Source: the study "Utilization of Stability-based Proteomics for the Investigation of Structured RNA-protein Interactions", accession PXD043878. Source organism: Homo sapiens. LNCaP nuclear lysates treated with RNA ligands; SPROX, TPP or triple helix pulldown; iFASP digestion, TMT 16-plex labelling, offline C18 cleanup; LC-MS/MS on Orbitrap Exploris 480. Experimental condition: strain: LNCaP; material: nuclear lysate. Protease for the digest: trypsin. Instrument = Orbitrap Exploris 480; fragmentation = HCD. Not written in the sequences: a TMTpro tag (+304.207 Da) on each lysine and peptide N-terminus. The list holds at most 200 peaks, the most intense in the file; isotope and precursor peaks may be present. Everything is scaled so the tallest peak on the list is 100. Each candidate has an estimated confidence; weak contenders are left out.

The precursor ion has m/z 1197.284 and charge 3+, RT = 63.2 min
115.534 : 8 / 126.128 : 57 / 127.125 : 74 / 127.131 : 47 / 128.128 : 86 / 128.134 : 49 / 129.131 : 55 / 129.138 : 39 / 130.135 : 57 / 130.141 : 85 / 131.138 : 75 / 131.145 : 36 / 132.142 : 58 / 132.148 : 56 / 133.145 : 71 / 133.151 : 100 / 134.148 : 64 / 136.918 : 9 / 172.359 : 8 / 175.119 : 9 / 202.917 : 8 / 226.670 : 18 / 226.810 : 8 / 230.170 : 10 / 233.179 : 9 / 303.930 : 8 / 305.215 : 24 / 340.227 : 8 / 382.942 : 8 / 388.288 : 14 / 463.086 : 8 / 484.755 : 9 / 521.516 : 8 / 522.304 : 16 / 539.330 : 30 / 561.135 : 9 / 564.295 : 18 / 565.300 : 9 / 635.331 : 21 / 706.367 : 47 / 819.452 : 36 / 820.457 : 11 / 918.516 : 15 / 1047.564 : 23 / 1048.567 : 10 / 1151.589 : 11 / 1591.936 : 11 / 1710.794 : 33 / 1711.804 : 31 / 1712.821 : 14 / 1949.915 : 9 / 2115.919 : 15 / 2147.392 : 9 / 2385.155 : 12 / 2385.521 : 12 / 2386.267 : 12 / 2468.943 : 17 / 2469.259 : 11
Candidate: SGDAAIVEM(ox)VPGKPMCVESFSQYPPLGR
Confidence: 85%
Could also be: none
Modified residues: oxidation on M9
Calculated monoisotopic mass: 3588.8276 Da
Backbone bonds with an ion: 10 of 27
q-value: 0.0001
Species: Homo sapiens
Measured neutral mass: 3588.830 Da
Residues whose order the peaks leave open: S1-D3, M9-K13, P14-E18, S19-Y23, P24-G27
Ions assigned: reporter ion at 126.128, reporter ion at 127.125, reporter ion at 127.131, reporter ion at 128.128, reporter ion at 128.134, reporter ion at 129.131, reporter ion at 129.138, reporter ion at 130.135, reporter ion at 130.141, reporter ion at 131.138, reporter ion at 131.145, reporter ion at 132.142, reporter ion at 132.148, reporter ion at 133.145, reporter ion at 133.151, reporter ion at 134.148, y1+ at 175.119, tag ion at 305.215, y5-NH3+ at 522.304, y5+ at 539.330, b3+ at 564.295, b3+ isotope at 565.300, b4+ at 635.331, b5+ at 706.367, b6+ at 819.452, b6+ isotope at 820.457, b7+ at 918.516, b8+ at 1047.564, b8+ isotope at 1048.567, y10+ at 1151.589, y15+ at 1710.794, y15+ isotope at 1711.804, y15+ 2nd isotope at 1712.821